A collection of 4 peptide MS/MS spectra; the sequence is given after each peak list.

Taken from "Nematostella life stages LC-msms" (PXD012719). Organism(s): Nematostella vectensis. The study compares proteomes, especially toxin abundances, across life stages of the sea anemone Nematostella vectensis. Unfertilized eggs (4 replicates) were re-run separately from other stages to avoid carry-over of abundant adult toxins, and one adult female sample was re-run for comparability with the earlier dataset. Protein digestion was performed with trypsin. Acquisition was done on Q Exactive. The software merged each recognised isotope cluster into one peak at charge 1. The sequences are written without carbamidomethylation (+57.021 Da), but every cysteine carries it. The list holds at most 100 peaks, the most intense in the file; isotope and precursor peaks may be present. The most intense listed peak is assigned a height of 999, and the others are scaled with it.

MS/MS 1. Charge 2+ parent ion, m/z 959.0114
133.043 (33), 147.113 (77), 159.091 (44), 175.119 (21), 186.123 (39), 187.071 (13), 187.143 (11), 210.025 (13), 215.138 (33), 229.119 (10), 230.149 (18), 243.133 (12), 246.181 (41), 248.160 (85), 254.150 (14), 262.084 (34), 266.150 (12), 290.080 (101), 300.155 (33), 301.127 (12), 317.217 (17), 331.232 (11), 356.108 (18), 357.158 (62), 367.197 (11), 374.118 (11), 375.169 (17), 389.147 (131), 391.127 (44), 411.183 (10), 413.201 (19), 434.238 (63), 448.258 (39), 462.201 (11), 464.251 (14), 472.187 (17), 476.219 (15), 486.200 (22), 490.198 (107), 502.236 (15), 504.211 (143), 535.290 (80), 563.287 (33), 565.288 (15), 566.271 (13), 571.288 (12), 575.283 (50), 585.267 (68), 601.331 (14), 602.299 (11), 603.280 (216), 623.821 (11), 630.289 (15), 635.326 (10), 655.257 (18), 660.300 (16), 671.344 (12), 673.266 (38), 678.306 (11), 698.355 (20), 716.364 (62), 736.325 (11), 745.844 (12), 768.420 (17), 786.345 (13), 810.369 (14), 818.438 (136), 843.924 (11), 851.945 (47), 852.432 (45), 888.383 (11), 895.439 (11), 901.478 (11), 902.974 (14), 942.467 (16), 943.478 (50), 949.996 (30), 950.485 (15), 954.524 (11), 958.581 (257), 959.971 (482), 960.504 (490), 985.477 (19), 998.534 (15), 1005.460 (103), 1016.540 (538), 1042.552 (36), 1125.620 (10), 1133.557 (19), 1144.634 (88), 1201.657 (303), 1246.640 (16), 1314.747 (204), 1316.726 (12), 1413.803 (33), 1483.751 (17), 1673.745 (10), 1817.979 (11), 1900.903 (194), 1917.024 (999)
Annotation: [(147.113, "y1"), (248.160, "y2"), (434.238, "y3"), (535.290, "y4"), (818.438, "y7"), (1016.540, "y9"), (1144.634, "y10"), (1201.657, "y11"), (601.331, "y11++"), (1314.747, "y12"), (1413.803, "y13"), (851.945, "y15++"), (215.138, "b2"), (375.169, "b3"), (504.211, "b4"), (603.280, "b5"), (716.364, "b6"), (901.478, "b8"), (998.534, "b9"), (230.149, "y2-H2O"), (357.158, "b3-H2O"), (486.200, "b4-H2O"), (585.267, "b5-H2O"), (698.355, "b6-H2O"), (187.143, "a2"), (476.219, "a4"), (575.283, "a5"), (949.996, "precursor-H2O++"), (1917.024, "precursor"), (186.123, "int. GK"), (229.119, "int. EV"), (262.084, "int. TC"), (290.080, "int. CE"), (389.147, "int. CEV"), (391.127, "int. TCE"), (490.198, "int. TCEV"), (502.236, "int. CEVI"), (571.288, "int. PSVTW"), (133.043, "imm. C(cam)"), (159.091, "imm. W")]
Candidate: LTCEVIGKPTPSVTWTK
Assignment confidence: 99%
Molecular formula: C86H141N21O26S | Share of listed intensity explained: 62% | Backbone bonds with an ion: 13 of 16

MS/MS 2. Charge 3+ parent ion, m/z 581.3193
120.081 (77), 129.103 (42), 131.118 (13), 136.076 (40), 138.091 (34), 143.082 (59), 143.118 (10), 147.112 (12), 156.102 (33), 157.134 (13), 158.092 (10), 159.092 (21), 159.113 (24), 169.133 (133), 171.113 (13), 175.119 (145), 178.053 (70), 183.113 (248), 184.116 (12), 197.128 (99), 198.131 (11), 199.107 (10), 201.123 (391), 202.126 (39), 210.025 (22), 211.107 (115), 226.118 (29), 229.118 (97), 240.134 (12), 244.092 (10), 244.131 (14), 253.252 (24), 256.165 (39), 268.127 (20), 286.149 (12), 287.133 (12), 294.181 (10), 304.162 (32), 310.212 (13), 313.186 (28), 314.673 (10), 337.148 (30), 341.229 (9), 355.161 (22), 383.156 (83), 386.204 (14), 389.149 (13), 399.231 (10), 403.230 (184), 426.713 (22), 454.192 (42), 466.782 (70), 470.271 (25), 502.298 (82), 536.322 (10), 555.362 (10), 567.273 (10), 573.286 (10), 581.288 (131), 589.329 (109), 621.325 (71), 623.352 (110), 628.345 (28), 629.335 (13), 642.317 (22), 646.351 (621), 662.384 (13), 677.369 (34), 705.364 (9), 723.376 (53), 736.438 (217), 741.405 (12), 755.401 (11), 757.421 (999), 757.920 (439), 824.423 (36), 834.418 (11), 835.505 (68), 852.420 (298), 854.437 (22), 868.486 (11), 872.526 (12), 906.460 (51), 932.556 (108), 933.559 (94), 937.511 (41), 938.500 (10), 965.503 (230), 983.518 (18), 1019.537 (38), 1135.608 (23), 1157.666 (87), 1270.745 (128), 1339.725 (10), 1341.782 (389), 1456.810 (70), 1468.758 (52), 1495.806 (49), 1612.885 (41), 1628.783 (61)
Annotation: [(175.119, "y1"), (304.162, "y2"), (403.230, "y3"), (502.298, "y4"), (589.329, "y5"), (646.351, "y6"), (872.526, "y8"), (1157.666, "y10"), (1270.745, "y11"), (1341.782, "y12"), (1456.810, "y13"), (757.421, "y14++"), (229.118, "b2"), (983.518, "b9"), (1339.725, "b13"), (158.092, "y1-NH3"), (286.149, "y2-H2O"), (287.133, "y2-NH3"), (386.204, "y3-NH3"), (628.345, "y6-H2O"), (314.673, "y6-H2O++"), (662.384, "y12-H2O++"), (211.107, "b2-H2O"), (268.127, "b3-H2O"), (383.156, "b4-H2O"), (454.192, "b5-H2O"), (567.273, "b6-H2O"), (723.376, "b7-H2O"), (852.420, "b8-H2O"), (426.713, "b8-H2O++"), (965.503, "b9-H2O"), (1135.608, "b11-H2O"), (201.123, "a2"), (143.118, "int. LG-CO"), (171.113, "int. LG"), (226.118, "int. GSV-H2O"), (244.092, "int. GDA"), (244.131, "int. GSV"), (341.229, "int. ALR"), (470.271, "int. ALRE"), (202.126, "a2 iso1"), (757.920, "y14++ iso1")]
Candidate: EVGDALRELLGSVVER
Assignment confidence: 99%
Molecular formula: C74H128N22O26 | Share of listed intensity explained: 66% | Backbone bonds with an ion: 13 of 15

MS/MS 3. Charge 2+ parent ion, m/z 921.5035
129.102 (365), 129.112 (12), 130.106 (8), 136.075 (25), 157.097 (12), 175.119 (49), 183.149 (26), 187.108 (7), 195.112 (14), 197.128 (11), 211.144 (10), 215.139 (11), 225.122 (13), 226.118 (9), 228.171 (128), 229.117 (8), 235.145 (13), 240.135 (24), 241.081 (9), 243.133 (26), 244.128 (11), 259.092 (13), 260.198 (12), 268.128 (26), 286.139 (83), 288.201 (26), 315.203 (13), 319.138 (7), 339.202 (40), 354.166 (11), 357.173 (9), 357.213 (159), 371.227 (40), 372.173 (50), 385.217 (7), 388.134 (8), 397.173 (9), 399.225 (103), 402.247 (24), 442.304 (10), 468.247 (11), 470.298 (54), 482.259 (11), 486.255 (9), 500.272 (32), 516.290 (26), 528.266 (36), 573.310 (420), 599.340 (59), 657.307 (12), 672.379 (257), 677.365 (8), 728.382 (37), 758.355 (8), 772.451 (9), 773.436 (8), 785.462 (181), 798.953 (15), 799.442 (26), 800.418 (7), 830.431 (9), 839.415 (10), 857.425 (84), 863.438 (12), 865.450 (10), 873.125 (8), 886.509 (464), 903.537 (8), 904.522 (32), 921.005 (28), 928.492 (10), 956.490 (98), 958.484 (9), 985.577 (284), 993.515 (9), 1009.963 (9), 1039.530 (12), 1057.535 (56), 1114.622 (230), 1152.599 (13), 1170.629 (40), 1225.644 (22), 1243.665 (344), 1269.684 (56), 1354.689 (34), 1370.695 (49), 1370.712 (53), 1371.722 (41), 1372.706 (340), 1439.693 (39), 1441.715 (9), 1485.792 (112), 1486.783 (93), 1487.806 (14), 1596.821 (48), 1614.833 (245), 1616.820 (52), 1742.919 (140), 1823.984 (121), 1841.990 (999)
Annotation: [(175.119, "y1"), (288.201, "y2"), (402.247, "y3"), (516.290, "y4"), (573.310, "y5"), (672.379, "y6"), (785.462, "y7"), (886.509, "y8"), (985.577, "y9"), (1114.622, "y10"), (1243.665, "y11"), (1372.706, "y12"), (1485.792, "y13"), (1614.833, "y14"), (1742.919, "y15"), (228.171, "b2"), (357.213, "b3"), (470.298, "b4"), (599.340, "b5"), (728.382, "b6"), (857.425, "b7"), (956.490, "b8"), (1057.535, "b9"), (1170.629, "b10"), (1269.684, "b11"), (385.217, "y3-NH3"), (1225.644, "y11-H2O"), (1354.689, "y12-H2O"), (1596.821, "y14-H2O"), (211.144, "b2-NH3"), (339.202, "b3-H2O"), (839.415, "b7-H2O"), (1039.530, "b9-H2O"), (442.304, "a4"), (928.492, "a8"), (1841.990, "precursor"), (129.102, "int. VG-CO"), (157.097, "int. VG"), (197.128, "int. TL-H2O"), (215.139, "int. TL"), (225.122, "int. EL-H2O"), (229.117, "int. EV"), (241.081, "int. EE-H2O"), (243.133, "int. EL"), (259.092, "int. EE"), (354.166, "int. ELE-H2O"), (371.227, "int. KEL"), (372.173, "int. ELE"), (388.134, "int. EEE"), (500.272, "int. KELE"), (129.112, "imm. R"), (130.106, "int. VG-CO iso1"), (1486.783, "y13 iso1")]
Candidate: VKELEEEVTLVGNNLR
Assignment confidence: 99%
Molecular formula: C79H136N22O28 | Share of listed intensity explained: 84% | Backbone bonds with an ion: 15 of 15

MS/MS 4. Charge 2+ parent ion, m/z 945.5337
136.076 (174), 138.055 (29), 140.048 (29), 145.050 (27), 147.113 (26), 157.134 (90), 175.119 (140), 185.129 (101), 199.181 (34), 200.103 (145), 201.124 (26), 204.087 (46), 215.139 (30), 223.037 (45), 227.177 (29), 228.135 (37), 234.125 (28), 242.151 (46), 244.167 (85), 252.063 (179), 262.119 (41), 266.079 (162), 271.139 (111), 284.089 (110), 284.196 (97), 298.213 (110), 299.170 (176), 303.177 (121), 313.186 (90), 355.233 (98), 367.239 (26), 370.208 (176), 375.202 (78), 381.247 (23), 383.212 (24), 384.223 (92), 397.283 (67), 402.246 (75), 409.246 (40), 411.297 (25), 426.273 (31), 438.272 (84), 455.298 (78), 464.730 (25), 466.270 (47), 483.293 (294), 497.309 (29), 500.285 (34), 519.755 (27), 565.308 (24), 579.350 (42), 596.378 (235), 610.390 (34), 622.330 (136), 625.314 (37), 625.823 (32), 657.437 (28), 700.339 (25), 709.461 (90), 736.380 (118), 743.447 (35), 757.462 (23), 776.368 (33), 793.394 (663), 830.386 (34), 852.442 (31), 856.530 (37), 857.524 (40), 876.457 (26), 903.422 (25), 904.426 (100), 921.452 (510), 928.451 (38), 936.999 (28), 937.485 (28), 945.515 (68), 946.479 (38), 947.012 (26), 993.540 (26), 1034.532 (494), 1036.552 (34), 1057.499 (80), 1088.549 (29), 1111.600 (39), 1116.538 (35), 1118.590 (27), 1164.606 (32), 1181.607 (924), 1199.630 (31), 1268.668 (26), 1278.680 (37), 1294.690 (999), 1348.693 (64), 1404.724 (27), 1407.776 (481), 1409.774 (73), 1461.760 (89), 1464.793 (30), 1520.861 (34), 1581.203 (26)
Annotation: [(175.119, "y1"), (303.177, "y2"), (402.246, "y3"), (565.308, "y4"), (622.330, "y5"), (736.380, "y6"), (793.394, "y7"), (921.452, "y8"), (1034.532, "y9"), (1181.607, "y10"), (1294.690, "y11"), (1407.776, "y12"), (1520.861, "y13"), (299.170, "b3"), (370.208, "b4"), (483.293, "b5"), (596.378, "b6"), (709.461, "b7"), (856.530, "b8"), (776.368, "y7-NH3"), (904.426, "y8-NH3"), (466.270, "b5-NH3"), (579.350, "b6-NH3"), (455.298, "a5"), (157.134, "int. AL-CO"), (185.129, "int. AL"), (199.181, "int. LI-CO"), (200.103, "int. AQ"), (227.177, "int. LI"), (228.135, "int. VQ"), (242.151, "int. LQ"), (271.139, "int. AQA"), (298.213, "int. ALI"), (313.186, "int. QAL"), (384.223, "int. AQAL"), (411.297, "int. ALIL"), (426.273, "int. QALI"), (136.076, "imm. Y")]
Candidate: VAQALILFLQGNGYVQR
Assignment confidence: 99%
Molecular formula: C87H140N24O23 | Share of listed intensity explained: 72% | Backbone bonds with an ion: 14 of 16